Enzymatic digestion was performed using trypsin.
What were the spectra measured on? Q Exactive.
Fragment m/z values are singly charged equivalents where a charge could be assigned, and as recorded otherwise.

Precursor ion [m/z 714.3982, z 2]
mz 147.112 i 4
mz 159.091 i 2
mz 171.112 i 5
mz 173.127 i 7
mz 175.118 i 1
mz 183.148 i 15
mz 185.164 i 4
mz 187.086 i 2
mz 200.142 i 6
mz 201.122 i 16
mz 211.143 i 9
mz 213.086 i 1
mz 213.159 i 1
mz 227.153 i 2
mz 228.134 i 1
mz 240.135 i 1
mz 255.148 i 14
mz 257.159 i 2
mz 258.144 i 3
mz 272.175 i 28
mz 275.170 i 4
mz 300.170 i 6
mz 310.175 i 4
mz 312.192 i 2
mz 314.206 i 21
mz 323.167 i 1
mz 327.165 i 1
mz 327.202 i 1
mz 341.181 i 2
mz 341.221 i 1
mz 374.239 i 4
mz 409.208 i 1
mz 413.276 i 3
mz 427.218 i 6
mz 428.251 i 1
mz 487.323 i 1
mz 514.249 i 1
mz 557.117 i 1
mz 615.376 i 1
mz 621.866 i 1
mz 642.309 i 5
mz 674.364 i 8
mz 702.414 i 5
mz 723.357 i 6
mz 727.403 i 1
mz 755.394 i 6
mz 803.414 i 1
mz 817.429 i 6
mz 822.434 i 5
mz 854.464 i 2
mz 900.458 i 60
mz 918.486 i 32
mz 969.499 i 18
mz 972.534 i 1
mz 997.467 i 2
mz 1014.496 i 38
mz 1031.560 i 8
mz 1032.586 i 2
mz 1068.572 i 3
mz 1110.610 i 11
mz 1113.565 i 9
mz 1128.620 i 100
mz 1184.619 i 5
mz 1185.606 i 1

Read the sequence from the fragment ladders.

The precursor has m/z 714.3982 and charge 2+, which gives a neutral mass of 1426.782 Da.

y ions in order from the C-terminus, measured from water plus a proton (19.018):
y1 147.112: +128.094 = K
y2 275.170: +128.058 = Q
y3 374.239: +99.069 = V
y4 487.323: +113.084 = L/I
y5 615.376: +128.053 = Q
y6 702.414: +87.038 = S
y7 817.429: +115.015 = D
y8 918.486: +101.057 = T
y9 1031.560: +113.074 = L/I
y10 1128.620: +97.060 = P
Mass difference, last y ion to MH+: 299.17 = maybe L/I + W; order not shown

Combined: [299.17]PLTDSQLVQK. These steps give only the mass of each gap. Mass does not tell L from I, so L stands for either.

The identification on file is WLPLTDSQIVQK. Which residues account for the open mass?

299.17 = WL (calculated 299.163)
Peptide mass: 1426.782 Da (calculated).

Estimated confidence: 99%
Assignments: 147.112: y1, 275.170: y2, 374.239: y3, 487.323: y4, 615.376: y5, 702.414: y6, 817.429: y7, 918.486: y8, 1031.560: y9, 1128.620: y10, 300.170: b2, 257.159: y2-H2O, 258.144: y2-NH3, 1110.610: y10-H2O, 272.175: a2, 183.148: internal LP-CO, 185.164: internal IV-CO, 211.143: internal LP, 213.159: internal IV, 228.134: internal VQ, 312.192: internal PLT, 427.218: internal PLTD, 428.251: internal SQIV, 514.249: internal PLTDS, 642.309: internal PLTDSQ, 159.091: immonium W